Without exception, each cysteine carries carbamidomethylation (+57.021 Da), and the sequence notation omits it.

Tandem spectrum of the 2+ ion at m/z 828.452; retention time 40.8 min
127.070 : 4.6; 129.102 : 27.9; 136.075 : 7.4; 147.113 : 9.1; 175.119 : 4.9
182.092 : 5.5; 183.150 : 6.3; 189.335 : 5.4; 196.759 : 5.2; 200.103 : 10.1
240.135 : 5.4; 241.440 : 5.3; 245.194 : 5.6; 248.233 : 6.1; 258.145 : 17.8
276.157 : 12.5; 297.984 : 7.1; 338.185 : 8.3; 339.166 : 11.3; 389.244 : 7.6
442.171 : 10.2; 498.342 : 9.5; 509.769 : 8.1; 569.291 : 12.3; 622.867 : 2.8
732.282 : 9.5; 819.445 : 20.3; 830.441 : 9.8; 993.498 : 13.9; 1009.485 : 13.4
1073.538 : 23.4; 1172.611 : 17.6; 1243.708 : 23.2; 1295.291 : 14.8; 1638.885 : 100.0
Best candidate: QAGVKVDNVDQLIEK [90%]
Backbone bonds with an ion: 6 of 14
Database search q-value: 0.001
Protein match: Probable electron transfer flavoprotein subunit beta (CAALFM_CR09510CA, A0A1D8PTZ6)
Organism: Candida albicans
Precursor neutral mass: 1654.889 Da
Order not shown by the fragments: Q1-A2, G3-K5, D7-L12
Fragment ions: 147.113 = y1, 276.157 = y2, 389.244 = y3, 1073.538 = y9, 1172.611 = y10, 200.103 = b2, 129.102 = y1-H2O, 258.145 = y2-H2O, 182.092 = b2-H2O, 338.185 = b4-H2O, 339.166 = b4-NH3, 1009.485 = b10-NH3, 569.291 = b11-NH3++, 819.445 = precursor-H2O++

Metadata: The sample under study is from Candida albicans. Conditions of this sample: strain: T0; genotype: wild type; material: cells; medium: YPD; time: exponential phase (OD 1.0-1.5). For digestion, trypsin was used. Mass spectrometer used: Q Exactive.